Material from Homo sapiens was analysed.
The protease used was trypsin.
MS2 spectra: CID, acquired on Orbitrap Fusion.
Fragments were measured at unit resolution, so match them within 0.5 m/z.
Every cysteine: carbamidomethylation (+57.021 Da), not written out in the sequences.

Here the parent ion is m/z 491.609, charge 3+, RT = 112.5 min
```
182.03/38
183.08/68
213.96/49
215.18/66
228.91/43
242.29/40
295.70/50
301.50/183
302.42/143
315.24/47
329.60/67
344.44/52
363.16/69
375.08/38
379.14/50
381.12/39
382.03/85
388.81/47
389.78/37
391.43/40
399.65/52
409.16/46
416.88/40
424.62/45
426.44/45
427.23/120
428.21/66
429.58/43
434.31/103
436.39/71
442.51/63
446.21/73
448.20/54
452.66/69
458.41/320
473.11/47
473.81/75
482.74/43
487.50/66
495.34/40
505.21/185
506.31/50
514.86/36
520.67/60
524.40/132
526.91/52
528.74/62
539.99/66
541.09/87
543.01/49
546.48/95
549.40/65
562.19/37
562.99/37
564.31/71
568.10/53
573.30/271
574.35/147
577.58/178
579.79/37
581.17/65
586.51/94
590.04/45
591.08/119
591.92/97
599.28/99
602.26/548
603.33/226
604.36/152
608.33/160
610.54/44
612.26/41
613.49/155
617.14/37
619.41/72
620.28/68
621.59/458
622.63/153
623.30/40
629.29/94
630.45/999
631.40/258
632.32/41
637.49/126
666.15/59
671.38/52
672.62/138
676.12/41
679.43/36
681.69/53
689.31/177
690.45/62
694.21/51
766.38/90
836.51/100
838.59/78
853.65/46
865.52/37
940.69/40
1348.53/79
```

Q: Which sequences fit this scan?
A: ELALPLFSPATASR [firm, 99%]

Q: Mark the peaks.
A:
434.31 → y4
505.21 → y5
602.26 → y6
689.31 → y7
836.51 → y8
672.62 → y13++
427.23 → b4
524.40 → b5
637.49 → b6
315.24 → y3-H2O
619.41 → b6-H2O
766.38 → b7-H2O
215.18 → a2
603.33 → y6 iso1
690.45 → y7 iso1

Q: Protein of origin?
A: Transcription initiation factor TFIID subunit 3 (TAF3, Q5VWG9), residues 660 to 673.